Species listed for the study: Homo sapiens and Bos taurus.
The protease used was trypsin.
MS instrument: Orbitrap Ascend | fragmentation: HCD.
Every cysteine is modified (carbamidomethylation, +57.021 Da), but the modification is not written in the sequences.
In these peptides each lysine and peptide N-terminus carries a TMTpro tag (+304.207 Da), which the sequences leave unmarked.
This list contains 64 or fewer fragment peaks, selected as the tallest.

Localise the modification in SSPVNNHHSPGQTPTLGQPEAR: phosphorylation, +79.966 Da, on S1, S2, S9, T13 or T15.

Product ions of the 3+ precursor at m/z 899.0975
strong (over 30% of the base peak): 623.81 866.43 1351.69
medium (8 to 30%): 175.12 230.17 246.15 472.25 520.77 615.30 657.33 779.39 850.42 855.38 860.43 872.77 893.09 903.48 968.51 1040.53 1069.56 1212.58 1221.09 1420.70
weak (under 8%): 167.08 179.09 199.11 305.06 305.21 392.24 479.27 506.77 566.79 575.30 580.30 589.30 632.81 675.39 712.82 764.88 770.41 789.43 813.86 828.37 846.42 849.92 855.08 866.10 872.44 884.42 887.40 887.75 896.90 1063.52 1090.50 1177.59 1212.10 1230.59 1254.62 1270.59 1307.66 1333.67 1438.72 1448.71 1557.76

The peptide is SSPVNNHHS[Phospho]PGQTPTLGQPEAR, with the modification on S9. For b12^2 at 813.86, y10 at 1069.56 and y13 at 1351.69, S9 gives a match and placement on T13 gives none. y9 at 968.51, y10 at 1069.56 and y13 at 1351.69 will fit S9 but will not fit T15. Judged by b7^2 at 520.77, b6 at 903.48 and b7 at 1040.53, the fit is to S9 and not to S2.

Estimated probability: 99%
Assigned peaks:
175.12	y1
246.15	y2
472.25	y4
657.33	y6
770.41	y7
968.51	y9
1069.56	y10
1351.69	y13
828.37	y15^2
896.90	y16^2
392.24	b1
479.27	b2
675.39	b4
789.43	b5
903.48	b6
1040.53	b7
520.77	b7^2
1177.59	b8
589.30	b8^2
813.86	b12^2
1333.67	y13-H2O
1420.70	y14-H3PO4
1557.76	y15-H3PO4
779.39	y15-H3PO4^2
580.30	b8-H2O^2
623.81	b9-H3PO4^2
764.88	b12-H3PO4^2
855.38	b13-H2O^2
1063.52	b18-H3PO4^2
1212.10	b21-H3PO4^2
866.43	precursor-H3PO4^3
893.09	precursor-H2O^3
199.11	internal TP
305.06	internal HS[Phospho]
305.21	cleaved tag